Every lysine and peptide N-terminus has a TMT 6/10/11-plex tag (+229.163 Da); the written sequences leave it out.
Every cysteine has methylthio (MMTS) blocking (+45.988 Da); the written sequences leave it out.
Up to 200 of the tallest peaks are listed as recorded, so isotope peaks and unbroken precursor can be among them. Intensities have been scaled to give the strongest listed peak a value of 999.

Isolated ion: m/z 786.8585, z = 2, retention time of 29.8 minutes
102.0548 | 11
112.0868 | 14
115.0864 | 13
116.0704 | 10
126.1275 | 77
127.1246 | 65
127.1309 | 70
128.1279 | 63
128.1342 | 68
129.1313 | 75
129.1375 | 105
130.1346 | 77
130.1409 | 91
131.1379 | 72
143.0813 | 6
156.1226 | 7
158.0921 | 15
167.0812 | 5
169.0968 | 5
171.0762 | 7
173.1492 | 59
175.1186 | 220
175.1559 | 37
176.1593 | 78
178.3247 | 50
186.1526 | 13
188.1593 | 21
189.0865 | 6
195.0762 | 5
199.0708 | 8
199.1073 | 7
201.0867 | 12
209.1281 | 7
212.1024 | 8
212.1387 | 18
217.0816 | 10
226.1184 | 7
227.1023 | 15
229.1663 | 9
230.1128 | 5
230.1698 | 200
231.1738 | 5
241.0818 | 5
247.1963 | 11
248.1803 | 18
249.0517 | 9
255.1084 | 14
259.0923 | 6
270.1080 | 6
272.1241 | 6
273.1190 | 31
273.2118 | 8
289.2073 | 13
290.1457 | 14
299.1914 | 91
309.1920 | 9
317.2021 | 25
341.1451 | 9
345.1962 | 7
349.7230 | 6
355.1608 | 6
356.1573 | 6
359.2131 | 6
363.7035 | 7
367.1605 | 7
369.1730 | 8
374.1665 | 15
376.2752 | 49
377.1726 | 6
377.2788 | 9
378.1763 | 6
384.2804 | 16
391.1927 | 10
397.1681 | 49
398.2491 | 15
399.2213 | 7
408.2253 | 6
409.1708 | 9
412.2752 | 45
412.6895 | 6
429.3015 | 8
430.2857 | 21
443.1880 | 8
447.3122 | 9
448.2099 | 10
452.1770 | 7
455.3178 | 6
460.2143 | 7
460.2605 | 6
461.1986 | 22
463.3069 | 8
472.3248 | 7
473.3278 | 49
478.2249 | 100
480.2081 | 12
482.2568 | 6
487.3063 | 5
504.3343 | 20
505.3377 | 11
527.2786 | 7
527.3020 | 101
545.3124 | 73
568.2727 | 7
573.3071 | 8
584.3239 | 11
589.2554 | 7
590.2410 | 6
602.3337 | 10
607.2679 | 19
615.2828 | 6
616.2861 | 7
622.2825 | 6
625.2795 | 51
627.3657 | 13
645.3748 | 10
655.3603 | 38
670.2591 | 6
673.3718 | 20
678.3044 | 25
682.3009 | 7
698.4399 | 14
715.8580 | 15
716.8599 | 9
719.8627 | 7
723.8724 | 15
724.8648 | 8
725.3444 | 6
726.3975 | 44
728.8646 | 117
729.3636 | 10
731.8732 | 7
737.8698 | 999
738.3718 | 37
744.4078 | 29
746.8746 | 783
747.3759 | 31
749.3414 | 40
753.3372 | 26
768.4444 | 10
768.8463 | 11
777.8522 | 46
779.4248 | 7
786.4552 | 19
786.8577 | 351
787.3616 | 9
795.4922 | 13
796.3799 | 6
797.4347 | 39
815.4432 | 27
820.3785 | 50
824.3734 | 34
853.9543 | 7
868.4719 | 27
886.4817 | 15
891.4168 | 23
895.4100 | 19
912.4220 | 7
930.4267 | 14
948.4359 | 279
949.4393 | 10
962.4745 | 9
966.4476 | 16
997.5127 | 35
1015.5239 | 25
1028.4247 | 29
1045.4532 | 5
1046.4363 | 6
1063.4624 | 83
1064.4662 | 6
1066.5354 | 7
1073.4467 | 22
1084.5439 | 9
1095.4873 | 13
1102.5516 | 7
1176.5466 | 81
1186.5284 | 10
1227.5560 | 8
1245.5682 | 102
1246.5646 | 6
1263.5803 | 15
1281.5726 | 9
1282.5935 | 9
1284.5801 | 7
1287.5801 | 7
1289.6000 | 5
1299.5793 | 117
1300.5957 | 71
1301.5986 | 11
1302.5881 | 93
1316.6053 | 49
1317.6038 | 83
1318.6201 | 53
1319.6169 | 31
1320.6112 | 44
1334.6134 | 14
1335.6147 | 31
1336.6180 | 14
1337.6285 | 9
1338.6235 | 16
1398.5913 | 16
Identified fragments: 175.1186 y1 | 290.1457 y2 | 391.1927 y3 | 478.2249 y4 | 607.2679 y5 | 678.3044 y6 | 749.3414 y7 | 820.3785 y8 | 891.4168 y9 | 948.4359 y10 | 1063.4624 y11 | 1176.5466 y12 | 397.1681 b1 | 625.2795 b3 | 682.3009 b4 | 753.3372 b5 | 824.3734 b6 | 895.4100 b7 | 966.4476 b8 | 1095.4873 b9 | 1398.5913 b12 | 158.0921 y1-NH3 | 273.1190 y2-NH3 | 374.1665 y3-NH3 | 460.2143 y4-H2O | 461.1986 y4-NH3 | 589.2554 y5-H2O | 590.2410 y5-NH3 | 930.4267 y10-H2O | 1045.4532 y11-H2O | 1046.4363 y11-NH3 | 412.2752 b2-H3PO4 | 527.3020 b3-H3PO4 | 584.3239 b4-H3PO4 | 655.3603 b5-H3PO4 | 726.3975 b6-H3PO4 | 797.4347 b7-H3PO4 | 868.4719 b8-H3PO4 | 997.5127 b9-H3PO4 | 1084.5439 b10-H3PO4 | 369.1730 a1 | 482.2568 a2 | 725.3444 a5 | 796.3799 a6 | 737.8698 p-H3PO4++ | 777.8522 p-H2O++ | 786.8577 p++ | 115.0864 internal-AA-CO | 143.0813 internal-AA | 171.0762 internal-ST-H2O | 189.0865 internal-ST | 199.0708 internal-ES-H2O | 201.0867 internal-AE | 217.0816 internal-ES | 272.1241 internal-AAE | 102.0548 imm(E) | 112.0868 imm(R-NH3) | 230.1698 intact tag | 126.1275 reporter | 127.1246 reporter | 127.1309 reporter | 128.1279 reporter | 128.1342 reporter | 129.1313 reporter | 129.1375 reporter | 130.1346 reporter | 130.1409 reporter | 131.1379 reporter | 231.1738 intact tag isotope | 738.3718 p-H3PO4++ isotope | 787.3616 p++ isotope | 949.4393 y10 isotope | 1064.4662 y11 isotope
Top hit: S(+79.97)LDGAAAAESTDR (firm)
Chemical formula: C57[13C]4H103N17[15N]O28P
Precursor mass error: -0.4 ppm
Share of listed intensity explained: 57%
Bonds covered: 12 of 12
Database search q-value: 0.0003
From protein: Protein 4.1 (Epb41, P48193)
Protein's organism: Mus musculus

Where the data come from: Organism(s): Mus musculus. Recorded for this sample: strain: C57BL/6J; material: quadriceps muscle; extract: TiO2 phosphopeptide enrichment (acetyl-lysine flow-through); sex: female; mixed groups: young, aged, aged + Corylin, pooled reference. Proteolysis: trypsin. The spectra were recorded on Orbitrap Fusion Lumos.